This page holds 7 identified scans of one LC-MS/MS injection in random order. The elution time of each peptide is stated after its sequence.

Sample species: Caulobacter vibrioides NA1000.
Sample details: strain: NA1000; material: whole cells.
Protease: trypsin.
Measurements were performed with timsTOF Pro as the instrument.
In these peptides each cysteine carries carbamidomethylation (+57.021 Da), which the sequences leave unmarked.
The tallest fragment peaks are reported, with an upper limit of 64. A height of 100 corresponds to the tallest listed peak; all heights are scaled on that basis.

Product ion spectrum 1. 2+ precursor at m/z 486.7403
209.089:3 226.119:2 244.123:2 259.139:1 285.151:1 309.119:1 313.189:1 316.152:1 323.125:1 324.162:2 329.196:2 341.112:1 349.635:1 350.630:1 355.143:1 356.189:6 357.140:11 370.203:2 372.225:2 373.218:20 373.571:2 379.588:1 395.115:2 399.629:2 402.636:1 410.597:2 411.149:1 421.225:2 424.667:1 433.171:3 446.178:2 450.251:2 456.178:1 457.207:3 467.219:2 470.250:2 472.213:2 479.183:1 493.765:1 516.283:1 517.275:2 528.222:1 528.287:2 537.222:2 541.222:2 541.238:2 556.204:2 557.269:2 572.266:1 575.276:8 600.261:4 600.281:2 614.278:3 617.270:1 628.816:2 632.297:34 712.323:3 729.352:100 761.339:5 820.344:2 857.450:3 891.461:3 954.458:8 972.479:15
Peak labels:
373.218 y3
575.276 y5
632.297 y6
729.352 y7
857.450 y8
600.261 b6
259.139 y2-NH3
356.189 y3-NH3
557.269 y5-H2O
712.323 y7-NH3
226.119 b2-H2O
467.219 b5-H2O
313.189 a3
572.266 a6
972.479 precursor
357.140 int(PGSD)
Rank 1: DKPGSDPTR (confidence 0.99)
Retention time: 12.5 min

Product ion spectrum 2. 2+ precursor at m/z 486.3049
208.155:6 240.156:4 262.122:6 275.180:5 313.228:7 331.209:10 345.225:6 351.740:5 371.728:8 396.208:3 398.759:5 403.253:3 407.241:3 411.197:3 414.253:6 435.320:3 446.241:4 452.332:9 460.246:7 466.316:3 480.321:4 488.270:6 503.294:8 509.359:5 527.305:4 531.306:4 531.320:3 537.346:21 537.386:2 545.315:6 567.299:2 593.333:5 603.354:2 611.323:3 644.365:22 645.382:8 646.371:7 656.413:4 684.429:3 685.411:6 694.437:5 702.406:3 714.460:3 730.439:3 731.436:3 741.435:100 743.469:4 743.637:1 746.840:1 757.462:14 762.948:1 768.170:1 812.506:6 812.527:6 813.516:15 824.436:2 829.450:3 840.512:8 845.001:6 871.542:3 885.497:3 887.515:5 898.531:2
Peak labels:
702.406 y7
480.321 b4
537.346 b5
684.429 b6
741.435 b7
840.512 b8
452.332 a4
812.506 a8
Rank 1: RLPIGFGVL (confidence 0.98)
Retention time: 43.9 min

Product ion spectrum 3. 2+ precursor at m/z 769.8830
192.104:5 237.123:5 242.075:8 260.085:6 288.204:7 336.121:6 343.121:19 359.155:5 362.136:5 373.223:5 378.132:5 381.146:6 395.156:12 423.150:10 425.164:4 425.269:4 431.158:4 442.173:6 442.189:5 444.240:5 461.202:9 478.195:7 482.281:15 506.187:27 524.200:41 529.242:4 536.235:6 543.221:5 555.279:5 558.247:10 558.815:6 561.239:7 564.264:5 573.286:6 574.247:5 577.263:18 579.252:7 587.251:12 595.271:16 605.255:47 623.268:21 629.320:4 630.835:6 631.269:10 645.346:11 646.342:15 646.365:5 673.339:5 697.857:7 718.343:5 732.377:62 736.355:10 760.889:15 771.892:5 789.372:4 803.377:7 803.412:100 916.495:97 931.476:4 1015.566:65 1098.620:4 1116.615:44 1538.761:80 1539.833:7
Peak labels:
288.204 y2
425.269 y3
482.281 y4
645.346 y5
732.377 y6
803.412 y7
916.495 y8
1015.566 y9
1116.615 y10
558.815 y10++
697.857 y12++
260.085 b3
423.150 b4
524.200 b5
623.268 b6
736.355 b7
1098.620 y10-H2O
242.075 b3-H2O
506.187 b5-H2O
605.255 b6-H2O
718.343 b7-H2O
789.372 b8-H2O
395.156 a4
595.271 a6
760.889 precursor-H2O++
1538.761 precursor
Rank 1: GSDYTVLASYGHIR (confidence 0.99)
Retention time: 37.1 min

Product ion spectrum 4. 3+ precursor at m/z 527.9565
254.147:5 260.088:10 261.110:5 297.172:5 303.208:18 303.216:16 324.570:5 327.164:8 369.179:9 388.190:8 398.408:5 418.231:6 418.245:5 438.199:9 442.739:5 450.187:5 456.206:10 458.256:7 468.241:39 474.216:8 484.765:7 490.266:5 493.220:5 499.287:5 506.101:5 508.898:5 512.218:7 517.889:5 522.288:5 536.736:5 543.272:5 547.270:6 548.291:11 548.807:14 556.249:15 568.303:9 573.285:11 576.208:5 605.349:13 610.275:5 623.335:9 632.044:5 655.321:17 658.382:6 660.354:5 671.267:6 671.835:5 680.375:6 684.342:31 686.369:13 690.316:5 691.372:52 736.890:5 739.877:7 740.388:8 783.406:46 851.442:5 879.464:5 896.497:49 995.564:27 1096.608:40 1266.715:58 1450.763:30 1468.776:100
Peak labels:
303.216 y2
418.245 y3
684.342 y5
783.406 y6
896.497 y7
995.564 y8
1096.608 y9
548.807 y9++
605.349 y10++
1266.715 y11
691.372 y12++
1468.776 y13
490.266 y13+++
686.369 b7
879.464 y7-NH3
1450.763 y13-H2O
468.241 b5-H2O
522.288 precursor-NH3+++
260.088 int(SN(deam)G)
Rank 1: LSN(deam)GLTVIVHEDRK (confidence 0.98)
Retention time: 30.1 min

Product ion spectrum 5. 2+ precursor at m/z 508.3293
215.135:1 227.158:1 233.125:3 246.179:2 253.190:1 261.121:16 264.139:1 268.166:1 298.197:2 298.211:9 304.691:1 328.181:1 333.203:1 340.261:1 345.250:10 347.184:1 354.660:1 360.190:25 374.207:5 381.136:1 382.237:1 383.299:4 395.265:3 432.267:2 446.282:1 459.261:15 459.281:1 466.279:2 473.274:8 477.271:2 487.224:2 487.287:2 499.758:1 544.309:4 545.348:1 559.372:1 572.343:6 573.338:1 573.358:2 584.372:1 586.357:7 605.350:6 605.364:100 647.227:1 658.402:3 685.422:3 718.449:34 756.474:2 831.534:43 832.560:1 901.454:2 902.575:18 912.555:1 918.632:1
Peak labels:
246.179 y2
345.250 y3
605.364 y5
718.449 y6
831.534 y7
902.575 y8
298.211 b3
261.121 int(PY)
360.190 int(PYV)
374.207 int(LPY)
395.265 int(ALLP)
459.261 int(PYVV)
473.274 int(LPYV)
Rank 1: LALLPYVVK (confidence 0.99)
Retention time: 41.1 min

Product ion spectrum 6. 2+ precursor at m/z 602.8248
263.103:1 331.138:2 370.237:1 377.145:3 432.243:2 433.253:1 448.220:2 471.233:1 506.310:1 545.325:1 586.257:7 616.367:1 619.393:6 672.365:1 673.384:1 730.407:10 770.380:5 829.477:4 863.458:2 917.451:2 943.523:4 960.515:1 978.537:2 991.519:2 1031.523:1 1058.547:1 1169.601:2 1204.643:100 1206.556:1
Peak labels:
506.310 y4
619.393 y5
863.458 y7
991.519 y8
471.233 b4
586.257 b5
770.380 b7
917.451 b8
1204.643 precursor
Rank 1: GRQEDLAFLR (confidence 0.99)
Retention time: 30.7 min

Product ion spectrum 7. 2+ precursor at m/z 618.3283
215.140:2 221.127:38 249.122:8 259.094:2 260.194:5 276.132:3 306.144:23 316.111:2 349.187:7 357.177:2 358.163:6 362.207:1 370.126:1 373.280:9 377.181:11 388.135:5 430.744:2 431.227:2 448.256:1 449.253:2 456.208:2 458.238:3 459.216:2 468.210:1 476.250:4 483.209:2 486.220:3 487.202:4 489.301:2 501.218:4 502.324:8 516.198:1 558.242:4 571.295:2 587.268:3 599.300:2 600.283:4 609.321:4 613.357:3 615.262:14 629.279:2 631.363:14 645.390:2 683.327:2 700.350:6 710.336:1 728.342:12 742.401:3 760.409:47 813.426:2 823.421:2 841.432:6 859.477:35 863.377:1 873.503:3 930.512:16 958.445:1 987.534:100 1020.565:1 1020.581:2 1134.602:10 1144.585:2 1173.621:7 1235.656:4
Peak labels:
260.194 y2
373.280 y3
502.324 y4
631.363 y5
760.409 y6
859.477 y7
930.512 y8
987.534 y9
1134.602 y10
249.122 b2
306.144 b3
377.181 b4
476.250 b5
863.377 b8
613.357 y5-H2O
742.401 y6-H2O
458.238 b5-H2O
958.445 b9-H2O
221.127 a2
349.187 a4
448.256 a5
609.321 precursor-H2O++
1235.656 precursor
259.094 int(EE)
276.132 int(FGA)
357.177 int(GAVE)
370.126 int(EEE-H2O)
388.135 int(EEE)
487.202 int(VEEE)
501.218 int(EEEI)
Rank 1: TFGAVEEEILK (confidence 0.99)
Retention time: 40.8 min